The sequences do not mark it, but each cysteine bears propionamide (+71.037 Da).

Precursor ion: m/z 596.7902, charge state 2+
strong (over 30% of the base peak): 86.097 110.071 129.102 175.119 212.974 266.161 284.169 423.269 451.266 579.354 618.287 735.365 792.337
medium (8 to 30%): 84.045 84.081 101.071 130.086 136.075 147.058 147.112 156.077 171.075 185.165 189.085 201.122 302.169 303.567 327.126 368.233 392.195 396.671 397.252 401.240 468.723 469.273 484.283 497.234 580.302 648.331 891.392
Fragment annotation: {"imm. E-H2O": 84.045, "imm. K-NH3": 84.081, "imm. L/I": 86.097, "y1-H2O+": 129.102, "y1-NH3+": 130.086, "y1+": 147.112, "b2-H2O+": 171.075, "b2+": 189.085, "y2-NH3+": 201.122, "b3+": 302.169, "y3+": 392.195, "y6++": 396.671, "b4+": 401.240, "y5+": 618.287, "y6+": 792.337, "y7+": 891.392}
Peptide matches:
1. STLVCPECAK 99%
Molecular formula: C49H85N13O17S2
Matched intensity: 43%
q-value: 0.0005
Measured neutral mass: 1191.566 Da

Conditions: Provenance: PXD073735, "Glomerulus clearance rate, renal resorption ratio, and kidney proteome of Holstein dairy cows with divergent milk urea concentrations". Species sampled: Bos taurus. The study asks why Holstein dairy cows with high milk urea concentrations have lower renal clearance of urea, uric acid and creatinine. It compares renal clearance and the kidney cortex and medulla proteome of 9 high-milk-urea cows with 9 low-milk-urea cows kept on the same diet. Recorded for this sample: strain: German Holstein; material: kidney cortex and medulla; medium: total mixed ration, 15% crude protein. Enzyme used for proteolysis: trypsin. The measurements were made on Q Exactive HF.